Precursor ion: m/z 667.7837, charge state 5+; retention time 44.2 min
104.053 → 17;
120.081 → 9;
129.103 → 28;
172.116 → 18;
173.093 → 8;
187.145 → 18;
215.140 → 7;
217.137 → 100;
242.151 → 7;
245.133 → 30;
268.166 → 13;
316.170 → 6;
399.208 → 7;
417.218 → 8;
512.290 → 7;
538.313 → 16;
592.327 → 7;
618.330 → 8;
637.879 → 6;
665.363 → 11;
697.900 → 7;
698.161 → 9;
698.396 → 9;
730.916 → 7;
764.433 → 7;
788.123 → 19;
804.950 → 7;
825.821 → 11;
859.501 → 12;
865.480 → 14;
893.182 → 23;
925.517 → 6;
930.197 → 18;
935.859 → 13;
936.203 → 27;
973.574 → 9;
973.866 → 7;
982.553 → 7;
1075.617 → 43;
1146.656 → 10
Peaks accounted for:
665.363: y5
764.433: y6 +V
865.480: y7 +T
1075.617: y9 +PI
538.313: y9++
1146.656: y10 +A
637.879: y11++ +K
730.916: y13++ +AD
925.517: y16++ +ELF
788.123: y21+++
825.821: y22+++ +L
859.501: y23+++ +T
893.182: y24+++ +T
935.859: y25+++ +Q
245.133: b2 +MI
316.170: b3 +A
417.218: b4 +T
129.103: y1-H2O
399.208: b4-H2O
512.290: b5-H2O
217.137: a2
173.093: internal AT
187.145: internal TI-CO
215.140: internal TI
242.151: internal IQ
104.053: Imm-M
120.081: Imm-F
Best match: MIATIQTTLGTIKIELFADKAPITVENFKK
How sure: firm, 99%
Modified residues: none
Chemical formula: C153H256N36O44S
Mass error: +6.0 ppm
Bonds covered: 16 of 29
Measured neutral mass: 3333.882 Da
Order taken from the database: M1-I2, G10-I14, E15-F17, A18-D19, P22-I23, E26-K30

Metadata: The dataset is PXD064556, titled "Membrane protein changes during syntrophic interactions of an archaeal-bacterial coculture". Organisms in this study: Nitratidesulfovibrio vulgaris str. Hildenborough and Methanococcus maripaludis S2. Proteins were cut into peptides with trypsin. Peptides were fragmented with HCD and the spectra were recorded on Orbitrap Exploris 480.